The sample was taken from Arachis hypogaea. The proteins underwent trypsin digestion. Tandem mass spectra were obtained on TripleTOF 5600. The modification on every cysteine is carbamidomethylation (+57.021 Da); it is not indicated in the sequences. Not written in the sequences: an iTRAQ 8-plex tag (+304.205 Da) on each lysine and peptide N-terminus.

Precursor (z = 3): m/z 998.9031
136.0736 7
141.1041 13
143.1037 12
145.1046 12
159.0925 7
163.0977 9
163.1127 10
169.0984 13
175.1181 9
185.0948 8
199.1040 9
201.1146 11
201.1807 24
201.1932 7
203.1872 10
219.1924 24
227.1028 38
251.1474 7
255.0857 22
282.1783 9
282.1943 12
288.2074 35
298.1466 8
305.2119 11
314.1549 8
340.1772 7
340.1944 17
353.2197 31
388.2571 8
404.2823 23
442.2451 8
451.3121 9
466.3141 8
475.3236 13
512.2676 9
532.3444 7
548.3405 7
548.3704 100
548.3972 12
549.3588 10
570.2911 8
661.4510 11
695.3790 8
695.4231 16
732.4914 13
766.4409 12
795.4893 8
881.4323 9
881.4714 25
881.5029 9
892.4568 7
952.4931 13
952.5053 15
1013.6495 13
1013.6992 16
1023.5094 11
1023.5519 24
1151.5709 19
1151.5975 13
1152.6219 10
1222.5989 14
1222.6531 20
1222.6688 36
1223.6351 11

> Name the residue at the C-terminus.
Lysine [K].

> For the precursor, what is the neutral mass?
With 1.00728 as the proton mass, (m/z − 1.00728) × 3 = 2993.687 Da.

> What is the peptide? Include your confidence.
VAGYADAAQAPELFTTAPALAIPK (confidence 0.99)

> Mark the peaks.
imm. Y = 136.07, cleaved tag = 305.21, int. APAL = 353.22, b1 = 404.28, y1 = 451.31, b2 = 475.32, b3 = 532.34, y2 = 548.37, y3 = 661.45, y4 = 732.49, b5 = 766.44, b6 = 881.47, b7 = 952.51, y7 = 1013.65, b8 = 1023.55, b9 = 1151.60, b10 = 1222.65

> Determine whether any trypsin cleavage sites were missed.
No missed cleavages.

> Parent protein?
Acetoacetyl-coenzyme A thiolase (ACAT, A0A0R4UZT6), residues 287 to 310.

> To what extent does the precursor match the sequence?
m/z (calc) = 998.8969; error = +6.3 ppm.

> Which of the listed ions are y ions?
y1, y2, y3, y4 and y7.